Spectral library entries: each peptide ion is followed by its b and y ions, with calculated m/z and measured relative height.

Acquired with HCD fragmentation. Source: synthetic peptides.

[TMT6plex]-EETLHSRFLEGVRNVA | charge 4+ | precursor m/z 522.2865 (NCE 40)
189.12	30	y2
359.21	290	b1
361.53	190	b7+++
410.55	30	b8+++
420.23	60	b5++
459.27	110	y4
462.25	180	y12+++
463.74	40	b6++
488.26	819	b2
541.79	170	b7++
558.34	50	y5
580.83	50	y10++
589.30	999	b3
595.33	100	b13+++
615.36	420	y6
624.35	829	y11++
633.34	190	b14+++
671.87	70	b9++
692.88	759	y12++
702.39	290	b4
744.40	180	y7
749.42	90	y13++
764.90	120	b11++
857.48	70	y8
1004.55	90	y9

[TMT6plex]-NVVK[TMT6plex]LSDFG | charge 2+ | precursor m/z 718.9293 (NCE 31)
344.21	90	b1
443.28	120	b2
450.31	110	b4++
506.85	110	b5++
542.35	90	b3
550.37	100	b6++
607.88	999	b7++
681.41	110	b8++
895.51	90	y6
994.58	100	y7
1093.65	60	y8

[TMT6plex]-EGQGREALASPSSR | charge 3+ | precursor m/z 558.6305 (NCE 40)
175.12	829	y1
223.62	120	y4++
262.15	120	y2
267.14	30	y5++
349.18	70	y3
359.21	250	b1
379.21	380	b5++
416.23	170	b2
443.73	200	b6++
446.24	579	y4
479.25	220	b7++
533.27	619	y5
535.79	430	b8++
537.29	50	y10++
544.29	420	b3
565.80	70	y11++
571.31	629	b9++
604.30	999	y6
614.83	889	b10++
629.83	40	y12++
658.34	559	y13++
663.35	60	b11++
706.87	260	b12++
717.39	490	y7
750.39	340	b13++
788.43	539	y8
886.46	20	b6
917.47	440	y9
957.50	40	b7
1141.62	40	b9
1228.65	50	b10
1315.67	20	y13

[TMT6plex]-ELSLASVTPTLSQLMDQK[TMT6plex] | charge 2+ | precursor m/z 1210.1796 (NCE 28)
504.33	599	y2
559.33	200	b3
672.41	400	b4
743.45	400	b5
830.48	200	b6
929.55	599	b7
1030.60	999	b8
1389.76	799	y10
1490.81	599	y11